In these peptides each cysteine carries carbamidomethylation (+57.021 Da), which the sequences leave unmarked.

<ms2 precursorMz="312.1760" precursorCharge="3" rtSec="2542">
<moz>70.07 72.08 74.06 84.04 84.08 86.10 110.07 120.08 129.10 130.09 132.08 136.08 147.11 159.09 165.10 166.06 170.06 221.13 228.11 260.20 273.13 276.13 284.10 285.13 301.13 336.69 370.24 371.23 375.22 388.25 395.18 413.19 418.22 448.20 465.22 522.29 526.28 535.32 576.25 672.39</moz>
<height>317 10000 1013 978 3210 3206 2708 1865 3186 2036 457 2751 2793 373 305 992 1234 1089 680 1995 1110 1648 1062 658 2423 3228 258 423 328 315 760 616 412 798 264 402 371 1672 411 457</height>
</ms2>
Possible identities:
- VYHFQIK (99%)
Molecular formula: C46H67N11O10
Precursor error: -1.1 ppm
Explained intensity: 86%
Cleavages seen: 6 of 6
Protein: Tyrosine-protein kinase (MEDL_33997, A0A8S3SQZ9)
Position in protein: 100-106
Neutral mass: 933.506 Da
Residues the ladder does not order: none
Matched peaks: 72.08 immonium V, 74.06 y1^2, 84.04 immonium Q-NH3, 84.08 immonium K-NH3, 86.10 immonium L/I, 110.07 immonium H, 120.08 immonium F, 129.10 y1-H2O, 130.09 y1-NH3, 136.08 immonium Y, 147.11 y1, 260.20 y2, 273.13 int YH-CO, 276.13 int FQ, 285.13 int HF, 301.13 int YH, 336.69 y5^2, 370.24 y3-H2O, 371.23 y3-NH3, 388.25 y3, 413.19 int HFQ, 418.22 y6^2, 448.20 int YHF, 526.28 int HFQI, 535.32 y4, 576.25 int YHFQ, 672.39 y5

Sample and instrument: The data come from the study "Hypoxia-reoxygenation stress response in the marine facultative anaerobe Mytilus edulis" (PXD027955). The sample material stems from Mytilus edulis. The sample: material: digestive gland mitochondria; extract: phosphoprotein enrichment; treatment: normoxic control. Proteolysis: trypsin. The mass spectrometer used for acquisition was Q Exactive.